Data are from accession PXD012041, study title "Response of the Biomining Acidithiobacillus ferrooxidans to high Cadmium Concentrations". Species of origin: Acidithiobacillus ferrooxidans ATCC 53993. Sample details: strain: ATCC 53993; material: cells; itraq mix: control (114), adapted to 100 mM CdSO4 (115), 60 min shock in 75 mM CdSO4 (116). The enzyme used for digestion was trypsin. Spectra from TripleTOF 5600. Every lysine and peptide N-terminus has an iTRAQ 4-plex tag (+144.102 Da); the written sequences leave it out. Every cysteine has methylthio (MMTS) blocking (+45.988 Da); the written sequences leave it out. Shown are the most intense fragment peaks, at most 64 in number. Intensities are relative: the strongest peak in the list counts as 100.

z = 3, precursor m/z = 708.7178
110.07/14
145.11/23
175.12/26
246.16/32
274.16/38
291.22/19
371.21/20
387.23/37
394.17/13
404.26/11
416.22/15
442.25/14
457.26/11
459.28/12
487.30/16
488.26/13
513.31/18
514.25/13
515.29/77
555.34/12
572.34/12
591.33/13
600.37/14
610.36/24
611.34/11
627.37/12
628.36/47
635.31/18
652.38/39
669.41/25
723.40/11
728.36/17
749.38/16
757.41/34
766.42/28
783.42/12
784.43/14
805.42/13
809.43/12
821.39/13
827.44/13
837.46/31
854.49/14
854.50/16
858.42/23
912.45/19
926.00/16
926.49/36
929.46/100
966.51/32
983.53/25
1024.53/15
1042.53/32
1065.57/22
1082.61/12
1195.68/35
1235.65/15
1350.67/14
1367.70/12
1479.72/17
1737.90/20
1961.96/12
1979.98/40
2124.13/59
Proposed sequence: ELQLEGDIVEANPLAGRR
Confidence: 0.99
Calculated monoisotopic mass: 2123.1457 Da | Share of listed intensity explained: 68% | Cleavages seen: 12 of 17 | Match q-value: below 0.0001 | Protein: Protoporphyrinogen oxidase (hemG, A0A2W1KTA8) | Neutral mass: 2123.132 Da
Matched peaks: 175.12: y1 | 459.28: y4 | 669.41: y6 | 854.50: y8 | 983.53: y9 | 1082.61: y10 | 1195.68: y11 | 1367.70: y13 | 805.42: y15(2+) | 1737.90: y16 | 926.00: y17(2+) | 274.16: b1 | 387.23: b2 | 515.29: b3 | 628.36: b4 | 757.41: b5 | 929.46: b7 | 1042.53: b8 | 371.21: y3-17 | 442.25: y4-17 | 555.34: y5-17 | 652.38: y6-17 | 766.42: y7-17 | 837.46: y8-17 | 966.51: y9-17 | 1065.57: y10-17 | 1350.67: y13-17 | 1479.72: y14-17 | 610.36: b4-18 | 611.34: b4-17 | 912.45: b7-17 | 1024.53: b8-18 | 246.16: a1 | 487.30: a3 | 2124.13: parent